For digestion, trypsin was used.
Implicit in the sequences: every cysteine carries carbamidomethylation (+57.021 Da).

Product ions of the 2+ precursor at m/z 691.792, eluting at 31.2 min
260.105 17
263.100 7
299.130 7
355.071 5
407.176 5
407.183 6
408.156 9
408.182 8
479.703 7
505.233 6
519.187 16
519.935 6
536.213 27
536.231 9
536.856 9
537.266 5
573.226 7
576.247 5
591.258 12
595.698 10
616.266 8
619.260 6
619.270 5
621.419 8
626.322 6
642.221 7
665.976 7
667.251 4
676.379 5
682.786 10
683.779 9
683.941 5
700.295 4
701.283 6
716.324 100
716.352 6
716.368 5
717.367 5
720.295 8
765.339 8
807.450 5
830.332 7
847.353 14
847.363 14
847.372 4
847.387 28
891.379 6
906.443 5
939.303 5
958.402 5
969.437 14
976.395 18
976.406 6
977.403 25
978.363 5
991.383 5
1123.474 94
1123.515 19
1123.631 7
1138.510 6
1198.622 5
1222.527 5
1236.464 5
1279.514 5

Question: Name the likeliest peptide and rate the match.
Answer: CVFEMPNENDK (confidence 0.99)

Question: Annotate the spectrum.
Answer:
y6: 716.32
y9: 1123.47
b4: 536.21
b2: 260.11
y7: 847.36
p-H2O^2: 682.79
internal-FEM: 408.16
y7-NH3: 830.33
y8-H2O^2: 479.70
y4: 505.23
y8: 976.41
b3: 407.18
y8-H2O: 958.40
y5: 619.27
y10: 1222.53
b10: 1236.46
b5: 667.25

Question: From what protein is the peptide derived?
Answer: Vesicle-associated membrane protein-associated protein A (VAPA, Q9P0L0), residues 128 to 138.